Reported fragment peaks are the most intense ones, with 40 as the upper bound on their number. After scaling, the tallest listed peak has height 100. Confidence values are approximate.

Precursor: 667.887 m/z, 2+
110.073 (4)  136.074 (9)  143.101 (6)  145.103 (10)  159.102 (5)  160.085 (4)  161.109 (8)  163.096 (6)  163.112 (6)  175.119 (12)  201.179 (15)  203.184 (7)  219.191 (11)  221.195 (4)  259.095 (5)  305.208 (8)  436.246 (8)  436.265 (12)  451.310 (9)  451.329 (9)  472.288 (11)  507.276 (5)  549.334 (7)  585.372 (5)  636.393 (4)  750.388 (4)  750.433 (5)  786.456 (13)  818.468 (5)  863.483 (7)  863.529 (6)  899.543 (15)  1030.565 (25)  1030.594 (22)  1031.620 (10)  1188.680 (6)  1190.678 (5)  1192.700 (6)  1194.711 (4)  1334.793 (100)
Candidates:
- [+304.2054]-MLSNIPISR (confidence 0.99)
Modified residues: an iTRAQ 8-plex tag on the N-terminus | Backbone bonds with an ion: 5 of 8 | Organism: Arachis hypogaea | Observed mass: 1333.759 Da
What each peak is:
- y8, 899.543
- y7, 786.456
- y1, 175.119
- y4, 472.288
- b1, 436.246
- b2, 549.334
- b5, 863.483
- y5, 585.372

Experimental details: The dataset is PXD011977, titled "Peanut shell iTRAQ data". Species sampled: Arachis hypogaea. Sample details: run type: fraction series; material: shell; extract: high-pH reversed-phase peptide fraction; itraq channels: mixed treatment conditions. enzyme=trypsin. Mass spectrometer: TripleTOF 5600.